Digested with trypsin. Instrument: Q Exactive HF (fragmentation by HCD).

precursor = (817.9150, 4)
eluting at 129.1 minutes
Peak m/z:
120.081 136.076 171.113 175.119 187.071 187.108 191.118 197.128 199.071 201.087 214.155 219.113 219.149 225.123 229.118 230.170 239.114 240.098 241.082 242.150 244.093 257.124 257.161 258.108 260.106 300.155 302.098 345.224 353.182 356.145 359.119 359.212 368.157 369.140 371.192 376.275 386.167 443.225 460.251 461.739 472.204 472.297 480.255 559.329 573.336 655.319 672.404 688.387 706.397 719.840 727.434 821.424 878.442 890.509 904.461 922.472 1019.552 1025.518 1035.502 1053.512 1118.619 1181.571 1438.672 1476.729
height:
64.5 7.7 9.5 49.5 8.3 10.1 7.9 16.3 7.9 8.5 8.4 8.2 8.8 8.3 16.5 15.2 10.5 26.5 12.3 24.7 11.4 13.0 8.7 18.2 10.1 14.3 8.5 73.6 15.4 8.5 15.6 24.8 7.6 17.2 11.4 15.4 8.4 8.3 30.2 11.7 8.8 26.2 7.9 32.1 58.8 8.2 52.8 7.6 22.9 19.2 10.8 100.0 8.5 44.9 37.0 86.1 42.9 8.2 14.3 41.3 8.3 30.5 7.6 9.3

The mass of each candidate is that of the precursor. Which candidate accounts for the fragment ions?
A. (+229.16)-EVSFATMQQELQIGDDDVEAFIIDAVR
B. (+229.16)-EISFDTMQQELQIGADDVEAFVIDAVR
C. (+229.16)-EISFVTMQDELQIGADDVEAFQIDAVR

B fits best. A count of matched b and y ions gives 5 for A, 18 for B and 8 for C.

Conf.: 0.99
Fragment matches: 175.119 is y1, 345.224 is y3, 460.251 is y4, 573.336 is y5, 672.404 is y6, 890.509 is y8, 1019.552 is y9, 1118.619 is y10, 1476.729 is y14, 359.212 is b1, 472.297 is b2, 559.329 is b3, 706.397 is b4, 821.424 is b5, 922.472 is b6, 1053.512 is b7, 1181.571 is b8, 1438.672 is b10, 257.161 is y2-NH3, 443.225 is y4-NH3, 688.387 is b4-H2O, 904.461 is b6-H2O, 1035.502 is b7-H2O, 1025.518 is a7, 171.113 is internal IG, 187.071 is internal AD, 191.118 is internal AF-CO, 201.087 is internal EA, 214.155 is internal LQ-CO, 219.113 is internal AF, 229.118 is internal VE, 240.098 is internal QE-H2O, 242.150 is internal LQ, 244.093 is internal GAD, 257.124 is internal QQ, 258.108 is internal QE, 260.106 is internal MQ, 300.155 is internal VEA, 302.098 is internal ADD, 353.182 is internal QEL-H2O, 359.119 is internal GADD, 368.157 is internal QQE-H2O, 371.192 is internal QEL, 386.167 is internal QQE, 120.081 is imm(F), 230.170 is tag ion